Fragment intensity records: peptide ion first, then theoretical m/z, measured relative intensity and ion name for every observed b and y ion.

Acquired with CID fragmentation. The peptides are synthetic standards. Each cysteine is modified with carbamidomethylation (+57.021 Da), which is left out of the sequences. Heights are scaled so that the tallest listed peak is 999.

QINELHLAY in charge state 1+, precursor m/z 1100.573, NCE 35
485.235	20	b(4)
503.261	150	y(4)
598.320	40	b(5)
616.345	90	y(5)
735.378	300	b(6)
745.388	20	y(6)
848.462	819	b(7)
859.431	70	y(7)
919.500	999	b(8)

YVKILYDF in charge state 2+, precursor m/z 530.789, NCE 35
166.086	310	y(1)
252.663	10	b(4)^2
263.139	100	b(2)
281.113	729	y(2)
391.234	330	b(3)
399.723	10	y(6)^2
444.177	719	y(3)
448.250	370	b(7)^2
504.318	669	b(4)
557.261	519	y(4)
617.402	999	b(5)
670.345	290	y(5)
780.465	989	b(6)
895.492	959	b(7)
897.508	20	y(7)

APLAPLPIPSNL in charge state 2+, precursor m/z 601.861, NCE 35
246.145	40	y(2)
282.181	30	b(3)
353.218	70	b(4)
430.230	919	y(4)
563.355	160	b(6)
640.366	120	y(6)
773.492	999	b(8)
850.503	100	y(8)
921.540	20	y(9)
957.577	40	b(10)
1071.620	40	b(11)

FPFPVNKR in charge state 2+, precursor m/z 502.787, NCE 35
175.119	50	y(1)
245.128	280	b(2)
303.214	10	y(2)
307.193	190	y(5)^2
380.727	549	y(6)^2
392.197	160	b(3)
417.257	50	y(3)
429.253	649	y(7)^2
489.250	20	b(4)
516.325	70	y(4)
613.378	999	y(5)
760.446	400	y(6)
830.456	50	b(7)
857.499	30	y(7)